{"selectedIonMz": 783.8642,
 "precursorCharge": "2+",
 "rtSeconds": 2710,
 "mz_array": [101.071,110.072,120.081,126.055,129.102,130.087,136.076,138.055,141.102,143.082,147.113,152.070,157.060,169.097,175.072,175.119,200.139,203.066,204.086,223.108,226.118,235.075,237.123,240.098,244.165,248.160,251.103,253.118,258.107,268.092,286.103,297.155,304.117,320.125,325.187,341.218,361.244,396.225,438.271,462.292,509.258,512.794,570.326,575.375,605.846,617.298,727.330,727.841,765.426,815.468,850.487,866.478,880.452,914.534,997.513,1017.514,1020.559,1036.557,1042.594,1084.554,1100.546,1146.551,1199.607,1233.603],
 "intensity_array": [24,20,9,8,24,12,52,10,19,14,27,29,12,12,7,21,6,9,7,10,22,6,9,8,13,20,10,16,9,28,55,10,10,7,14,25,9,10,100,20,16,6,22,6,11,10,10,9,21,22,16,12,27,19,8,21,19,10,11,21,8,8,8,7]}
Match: DSTYSM[Dioxidation]SSTLTLTK
Chance of being right: 90%
PTMs: dioxidation on M6
Chemical formula: C64H107N15O28S
Calculated mass: 1565.7131 Da
Precursor mass error: +0.5 ppm
Bonds covered: 9 of 13
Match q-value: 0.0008
Order not shown by the fragments: D1-S2, S5-M6, S7-T9
Ions assigned: 129.102 [y1-H2O+], 130.087 [y1-NH3+], 136.076 [imm(Y)], 147.113 [y1+], 175.072 [a2+], 203.066 [b2+], 248.160 [y2+], 286.103 [b3-H2O+], 304.117 [b3+], 361.244 [y3+], 462.292 [y4+], 575.375 [y5+], 850.487 [y8+], 1100.546 [y10+]

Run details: Sample source (organism): Drosophila melanogaster. Enzymatic digestion was performed using trypsin. Which instrument and fragmentation? Q Exactive and HCD.